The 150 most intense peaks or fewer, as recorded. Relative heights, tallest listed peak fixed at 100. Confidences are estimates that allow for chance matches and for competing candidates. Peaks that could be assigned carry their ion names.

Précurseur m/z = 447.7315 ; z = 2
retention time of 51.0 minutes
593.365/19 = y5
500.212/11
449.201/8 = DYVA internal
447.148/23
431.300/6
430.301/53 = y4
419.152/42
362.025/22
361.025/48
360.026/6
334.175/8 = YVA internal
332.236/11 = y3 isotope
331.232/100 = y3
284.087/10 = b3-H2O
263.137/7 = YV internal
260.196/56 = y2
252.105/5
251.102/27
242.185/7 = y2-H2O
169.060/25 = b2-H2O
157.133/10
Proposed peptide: EGDYVALK
Certainty: almost certain
Modifications: none | Chemical formula: C40H63N9O14 | Share of listed intensity explained: 60% | Bond coverage: 4 of 7 | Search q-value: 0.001

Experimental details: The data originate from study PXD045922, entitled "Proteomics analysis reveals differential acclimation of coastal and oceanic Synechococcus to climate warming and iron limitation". Experimental condition: organism: Synechococcus sp; material: cells; medium: Aquil synthetic seawater. Proteins were cut into peptides with trypsin. Acquired on Q Exactive.